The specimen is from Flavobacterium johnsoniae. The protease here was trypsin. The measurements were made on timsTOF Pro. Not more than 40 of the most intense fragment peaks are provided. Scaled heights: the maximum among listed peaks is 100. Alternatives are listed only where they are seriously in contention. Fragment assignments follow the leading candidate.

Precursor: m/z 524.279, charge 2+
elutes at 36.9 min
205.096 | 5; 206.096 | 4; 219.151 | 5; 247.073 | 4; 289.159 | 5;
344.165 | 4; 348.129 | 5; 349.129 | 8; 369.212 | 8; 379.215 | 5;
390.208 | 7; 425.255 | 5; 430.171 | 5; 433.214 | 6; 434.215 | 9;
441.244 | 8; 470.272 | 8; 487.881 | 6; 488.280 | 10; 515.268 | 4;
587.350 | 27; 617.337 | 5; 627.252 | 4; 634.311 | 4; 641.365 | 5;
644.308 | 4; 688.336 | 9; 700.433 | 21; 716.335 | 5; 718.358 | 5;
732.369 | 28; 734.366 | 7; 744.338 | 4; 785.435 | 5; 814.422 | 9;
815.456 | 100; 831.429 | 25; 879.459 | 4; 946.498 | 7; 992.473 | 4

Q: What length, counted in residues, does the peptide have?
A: The peptide has 9 residues.

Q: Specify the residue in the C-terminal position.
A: The residue is lysine (K).

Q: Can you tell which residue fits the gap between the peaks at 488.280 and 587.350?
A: The spacing of 99.070 matches valine (V), whose residue mass is 99.068.

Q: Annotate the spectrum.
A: 205.10 a(2) | 247.07 MD internal | 441.24 VQNV internal | 470.27 y(4)-H2O | 488.28 y(4) | 515.27 p-H2O^2+ | 587.35 y(5) | 688.34 b(6) | 700.43 y(6) | 815.46 y(7) | 946.50 y(8)

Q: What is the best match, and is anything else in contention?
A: TMDIVQNVK
Posterior probability: 0.99